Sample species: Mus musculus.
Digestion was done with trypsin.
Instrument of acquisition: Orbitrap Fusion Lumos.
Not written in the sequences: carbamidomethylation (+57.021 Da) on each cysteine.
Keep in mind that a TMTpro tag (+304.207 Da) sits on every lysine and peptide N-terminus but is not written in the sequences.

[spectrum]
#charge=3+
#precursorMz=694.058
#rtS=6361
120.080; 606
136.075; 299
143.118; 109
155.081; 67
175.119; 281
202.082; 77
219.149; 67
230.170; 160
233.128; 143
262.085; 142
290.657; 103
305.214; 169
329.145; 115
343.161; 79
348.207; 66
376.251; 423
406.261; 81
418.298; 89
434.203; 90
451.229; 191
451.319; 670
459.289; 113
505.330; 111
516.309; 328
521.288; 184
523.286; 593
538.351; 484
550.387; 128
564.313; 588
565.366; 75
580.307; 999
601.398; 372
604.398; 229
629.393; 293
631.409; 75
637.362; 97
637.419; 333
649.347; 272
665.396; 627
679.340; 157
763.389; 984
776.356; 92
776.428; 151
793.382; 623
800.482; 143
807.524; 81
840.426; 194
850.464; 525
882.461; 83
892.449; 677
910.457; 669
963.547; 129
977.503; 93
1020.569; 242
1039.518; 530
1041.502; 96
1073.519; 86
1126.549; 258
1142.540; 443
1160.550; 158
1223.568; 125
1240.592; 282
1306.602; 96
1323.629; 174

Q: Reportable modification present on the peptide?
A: No, none to report.

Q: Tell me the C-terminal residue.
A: Lysine, K.

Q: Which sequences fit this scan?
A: SLVMDIGPYYSVK [99%]

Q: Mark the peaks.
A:
136.075	imm(Y)
305.214	intact tag
451.319	y1
505.330	b2
550.387	y2
604.398	b3
637.419	y3
800.482	y4
850.464	b5
963.547	b6
1020.569	b7

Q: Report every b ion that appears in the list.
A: b2, b3, b5, b6 and b7.

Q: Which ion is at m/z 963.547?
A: It is b6 at m/z 963.547: the first 6 residues (SLVMDI), charge 1+.

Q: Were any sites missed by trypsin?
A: None present.

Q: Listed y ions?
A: y1, y2, y3 and y4.